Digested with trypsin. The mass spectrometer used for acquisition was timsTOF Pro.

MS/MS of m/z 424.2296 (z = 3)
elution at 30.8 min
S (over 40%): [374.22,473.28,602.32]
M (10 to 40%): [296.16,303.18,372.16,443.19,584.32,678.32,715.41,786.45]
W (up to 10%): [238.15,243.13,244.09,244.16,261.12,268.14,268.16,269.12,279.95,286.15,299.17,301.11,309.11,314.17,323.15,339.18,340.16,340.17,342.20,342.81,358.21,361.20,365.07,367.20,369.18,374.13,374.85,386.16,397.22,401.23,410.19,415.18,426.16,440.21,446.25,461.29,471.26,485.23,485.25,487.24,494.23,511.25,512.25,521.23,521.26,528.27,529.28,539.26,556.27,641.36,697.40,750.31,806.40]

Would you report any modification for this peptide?
No modifications to list.

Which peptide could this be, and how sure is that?
1. GDQALALEVAQR 99%

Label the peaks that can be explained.
602.32 [y5]; 473.28 [y4]; 374.22 [y3]; 715.41 [y6]; 786.45 [y7]; 584.32 [y5-H2O]; 303.18 [y2]; 286.15 [y2-NH3]; 556.27 [b6]; 301.11 [b3]; 485.23 [b5]; 697.40 [y6-H2O]; 358.21 [y6²⁺]; 244.09 [internal DQ]; 299.17 [internal VAQ]